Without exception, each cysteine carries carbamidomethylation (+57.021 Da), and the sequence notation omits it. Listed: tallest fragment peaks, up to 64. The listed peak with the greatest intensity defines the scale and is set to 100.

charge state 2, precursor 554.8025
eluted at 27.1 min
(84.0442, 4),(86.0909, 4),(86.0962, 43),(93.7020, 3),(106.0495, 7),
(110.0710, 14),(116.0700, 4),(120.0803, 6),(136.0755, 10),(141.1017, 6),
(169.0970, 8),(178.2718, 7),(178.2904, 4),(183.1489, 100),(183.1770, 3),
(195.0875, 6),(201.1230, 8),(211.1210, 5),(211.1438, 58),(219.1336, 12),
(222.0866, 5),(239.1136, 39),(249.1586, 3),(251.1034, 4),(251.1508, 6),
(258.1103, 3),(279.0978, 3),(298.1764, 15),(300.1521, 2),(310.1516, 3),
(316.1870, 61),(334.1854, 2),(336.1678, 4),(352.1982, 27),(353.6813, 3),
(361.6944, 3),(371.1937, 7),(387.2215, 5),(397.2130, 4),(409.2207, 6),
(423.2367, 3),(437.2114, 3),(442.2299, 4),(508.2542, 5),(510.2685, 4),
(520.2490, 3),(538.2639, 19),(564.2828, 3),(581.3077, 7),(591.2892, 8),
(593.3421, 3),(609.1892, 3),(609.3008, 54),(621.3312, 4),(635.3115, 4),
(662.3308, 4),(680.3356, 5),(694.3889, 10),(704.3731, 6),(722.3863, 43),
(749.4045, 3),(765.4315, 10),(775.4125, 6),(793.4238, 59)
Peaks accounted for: y1+ (106.0495) | y2+ (219.1336) | y3+ (316.1870) | y4+ (387.2215) | b2+ (239.1136) | b3+ (352.1982) | b4+ (409.2207) | b5+ (538.2639) | b6+ (609.3008) | b7+ (722.3863) | b7++ (361.6944) | b8+ (793.4238) | b8++ (397.2130) | y2-H2O+ (201.1230) | y3-H2O+ (298.1764) | b3-H2O+ (334.1854) | b5-H2O+ (520.2490) | b6-H2O+ (591.2892) | b7-H2O+ (704.3731) | b8-H2O+ (775.4125) | a2+ (211.1210) | a5+ (510.2685) | a6+ (581.3077) | a7+ (694.3889) | a8+ (765.4315) | int AP-CO (141.1017) | int AP (169.0970) | int PL-CO (183.1489) | int PL (211.1438) | int HL (251.1508) | int GEA (258.1103) | int LGEA (371.1937) | int HLGE (437.2114) | E-H2O immonium (84.0442) | L/I immonium (86.0962) | H immonium (110.0710)
Candidates, best first: {"THLGEALAPLS": "99%"}
Mods: none
Chemical formula: C49H81N13O16
Error: -1.8 ppm
Explained intensity: 86%
Cleavages seen: 9 of 10
Protein match: Neurosecretory protein VGF (VGF, O15240)
Residues: 256-266
Taxon: Homo sapiens
Order not shown by the fragments: T1-H2

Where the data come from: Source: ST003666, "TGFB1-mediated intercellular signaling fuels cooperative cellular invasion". Taxon: Homo sapiens. Conditions of this sample: material: conditioned medium; strain: leader subpopulation. The peptides result from digestion with trypsin. Setup: Thermo Orbitrap Fusion Lumos Tribrid, HCD.